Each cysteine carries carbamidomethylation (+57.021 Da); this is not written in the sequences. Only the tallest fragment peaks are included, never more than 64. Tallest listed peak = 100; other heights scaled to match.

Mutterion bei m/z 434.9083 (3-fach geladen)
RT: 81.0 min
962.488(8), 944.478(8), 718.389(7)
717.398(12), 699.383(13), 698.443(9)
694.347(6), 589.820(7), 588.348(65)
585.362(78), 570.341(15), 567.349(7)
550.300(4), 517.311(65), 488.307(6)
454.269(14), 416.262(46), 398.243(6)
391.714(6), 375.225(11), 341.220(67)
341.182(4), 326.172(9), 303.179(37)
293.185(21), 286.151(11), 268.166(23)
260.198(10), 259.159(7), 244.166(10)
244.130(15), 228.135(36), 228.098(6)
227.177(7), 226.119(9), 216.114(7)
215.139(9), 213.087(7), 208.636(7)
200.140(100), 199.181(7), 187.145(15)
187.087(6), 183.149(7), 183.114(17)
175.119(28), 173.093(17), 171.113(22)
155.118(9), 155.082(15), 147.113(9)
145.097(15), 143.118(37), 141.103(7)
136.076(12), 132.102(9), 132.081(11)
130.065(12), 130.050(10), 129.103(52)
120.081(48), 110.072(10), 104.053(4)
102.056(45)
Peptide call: NLLGSTEATLQR [very high, 99%]
Modified residues: none | Elemental formula: C54H95N17O20 | Calculated monoisotopic mass: 1301.6939 Da | Mass error: +7.0 ppm | Intensity explained: 59% | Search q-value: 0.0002 | Protein's organism: Nematostella vectensis
Explained peaks: y1 175.119, y2 303.179, y3 416.262, y3++ 208.636, y4 517.311, y4++ 259.159, y5 588.348, y6 717.398, y9 962.488, b2 228.135, b3 341.220, b4 398.243, y2-NH3 286.151, y5-H2O 570.341, y6-H2O 699.383, y9-H2O 944.478, a2 200.140, internal LG-CO 143.118, internal AT-CO 145.097, internal AT-H2O 155.082, internal LG 171.113, internal AT 173.093, internal TL-CO 187.145, internal LL-CO 199.181, internal TL 215.139, internal LL 227.177, immonium E 102.056

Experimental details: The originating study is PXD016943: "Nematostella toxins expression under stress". The biological material was derived from Nematostella vectensis. Digested with trypsin. Tandem mass spectra were obtained on Q Exactive by means of HCD fragmentation.